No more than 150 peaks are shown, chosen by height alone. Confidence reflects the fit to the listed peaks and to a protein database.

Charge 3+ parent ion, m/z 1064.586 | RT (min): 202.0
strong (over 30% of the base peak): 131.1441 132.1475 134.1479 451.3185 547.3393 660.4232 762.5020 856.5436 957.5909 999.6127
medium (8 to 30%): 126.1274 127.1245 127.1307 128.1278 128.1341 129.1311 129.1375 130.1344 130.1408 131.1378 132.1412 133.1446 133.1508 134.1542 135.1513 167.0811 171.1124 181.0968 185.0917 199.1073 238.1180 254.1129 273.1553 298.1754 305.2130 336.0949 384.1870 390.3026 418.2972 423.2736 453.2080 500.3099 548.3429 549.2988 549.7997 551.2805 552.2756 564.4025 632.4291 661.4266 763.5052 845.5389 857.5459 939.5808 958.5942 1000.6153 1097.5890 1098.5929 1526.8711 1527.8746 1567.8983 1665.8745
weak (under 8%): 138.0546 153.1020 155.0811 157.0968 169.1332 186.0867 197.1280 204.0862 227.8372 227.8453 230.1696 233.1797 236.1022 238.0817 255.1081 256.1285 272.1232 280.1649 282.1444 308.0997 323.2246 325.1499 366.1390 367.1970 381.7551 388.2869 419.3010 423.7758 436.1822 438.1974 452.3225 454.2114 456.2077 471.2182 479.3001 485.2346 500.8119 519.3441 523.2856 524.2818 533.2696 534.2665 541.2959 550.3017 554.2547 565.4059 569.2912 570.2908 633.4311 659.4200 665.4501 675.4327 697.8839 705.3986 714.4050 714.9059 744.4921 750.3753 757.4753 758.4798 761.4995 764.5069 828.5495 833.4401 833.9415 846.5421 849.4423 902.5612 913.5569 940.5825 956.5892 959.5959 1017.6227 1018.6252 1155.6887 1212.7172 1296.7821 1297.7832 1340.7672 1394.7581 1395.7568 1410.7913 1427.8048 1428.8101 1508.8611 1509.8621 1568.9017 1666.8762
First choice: (+304.21)-IEIPVTPTGQSVPSSPSIPGT(+79.97)PTLK(+304.21) (0.99)
Molecular formula: C128[13C]14H238N29[15N]4O46P; Monoisotopic mass: 3190.7387 Da; Explained intensity: 88%; Bonds covered: 17 of 24; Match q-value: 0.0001; Source protein: mRNA (2'-O-methyladenosine-N(6)-)-methyltransferase (PCIF1, Q9H4Z3); Protein positions: 130-154; Organism: Homo sapiens; Order taken from the database: P7-T8, P13-S15, P16-I18, P19-T21
Annotation:
* 451.3185 = y_1+
* 564.4025 = y_2+
* 665.4501 = y_3+
* 762.5020 = y_4+
* 381.7551 = y_4++
* 1097.5890 = y_7+
* 549.2988 = y_7++
* 1394.7581 = y_10+
* 697.8839 = y_10++
* 1665.8745 = y_13+
* 833.4401 = y_13++
* 418.2972 = b_1+
* 547.3393 = b_2+
* 660.4232 = b_3+
* 757.4753 = b_4+
* 856.5436 = b_5+
* 957.5909 = b_6+
* 1155.6887 = b_8+
* 1212.7172 = b_9+
* 1340.7672 = b_10+
* 1427.8048 = b_11+
* 1526.8711 = b_12+
* 744.4921 = y_4-H2O+
* 845.5389 = y_5-H3PO4+
* 423.2736 = y_5-H3PO4++
* 902.5612 = y_6-H3PO4+
* 999.6127 = y_7-H3PO4+
* 500.3099 = y_7-H3PO4++
* 1296.7821 = y_10-H3PO4+
* 1567.8983 = y_13-H3PO4+
* 939.5808 = b_6-H2O+
* 1508.8611 = b_12-H2O+
* 390.3026 = a_1+
* 519.3441 = a_2+
* 632.4291 = a_3+
* 828.5495 = a_5+
* 155.0811 = int PG
* 157.0968 = int PS-CO
* 167.0811 = int PS-H2O
* 169.1332 = int PV-CO
* 171.1124 = int TP-CO
* 181.0968 = int TP-H2O
* 185.0917 = int PS
* 186.0867 = int GQ
* 197.1280 = int PV
* 199.1073 = int TP
* 238.1180 = int PTG-H2O
* 254.1129 = int PSS-H2O
* 256.1285 = int PTG
* 272.1232 = int PSS
* 280.1649 = int PVT-H2O
* 298.1754 = int PVT
* 336.0949 = int PGT(+79.97)
* 384.1870 = int PTGQ
* 456.2077 = int PSSPS
* 471.2182 = int PTGQS
* 569.2912 = int PSSPSI
* 570.2908 = int PTGQSV
* 305.2130 = tag ion
* 126.1274 = reporter ion
* 127.1245 = reporter ion
* 127.1307 = reporter ion
* 128.1278 = reporter ion
* 128.1341 = reporter ion
* 129.1311 = reporter ion
* 129.1375 = reporter ion
* 130.1344 = reporter ion
* 130.1408 = reporter ion
* 131.1378 = reporter ion
* 131.1441 = reporter ion
* 132.1412 = reporter ion
* 132.1475 = reporter ion
* 133.1446 = reporter ion
* 133.1508 = reporter ion
* 134.1479 = reporter ion
* 134.1542 = reporter ion
* 135.1513 = reporter ion
* 419.3010 = b_1+ isotope
* 423.7758 = y_5-H3PO4++ isotope
* 452.3225 = y_1+ isotope
* 500.8119 = y_7-H3PO4++ isotope
* 548.3429 = b_2+ isotope
* 549.7997 = y_7++ isotope
* 550.3017 = y_7++ 2nd isotope
* 565.4059 = y_2+ isotope
* 633.4311 = a_3+ isotope
* 661.4266 = b_3+ isotope
* 758.4798 = b_4+ isotope
* 763.5052 = y_4+ isotope
* 764.5069 = y_4+ 2nd isotope
* 833.9415 = y_13++ isotope
* 846.5421 = y_5-H3PO4+ isotope
* 857.5459 = b_5+ isotope
* 940.5825 = b_6-H2O+ isotope
* 958.5942 = b_6+ isotope
* 959.5959 = b_6+ 2nd isotope
* 1000.6153 = y_7-H3PO4+ isotope
* 1098.5929 = y_7+ isotope
* 1297.7832 = y_10-H3PO4+ isotope
* 1395.7568 = y_10+ isotope
* 1428.8101 = b_11+ isotope
* 1509.8621 = b_12-H2O+ isotope
* 1527.8746 = b_12+ isotope
* 1568.9017 = y_13-H3PO4+ isotope
* 1666.8762 = y_13+ isotope

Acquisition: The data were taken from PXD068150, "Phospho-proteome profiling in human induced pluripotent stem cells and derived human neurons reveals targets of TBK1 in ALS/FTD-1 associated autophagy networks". Origin (species): Homo sapiens. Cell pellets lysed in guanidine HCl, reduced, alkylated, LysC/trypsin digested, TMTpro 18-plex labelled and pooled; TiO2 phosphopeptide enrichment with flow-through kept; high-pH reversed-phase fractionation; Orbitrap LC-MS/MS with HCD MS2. Conditions of this sample: method: TMTpro 18-plex, Orbitrap HCD MS2. Proteins were digested with trypsin. Fragmentation was done with HCD.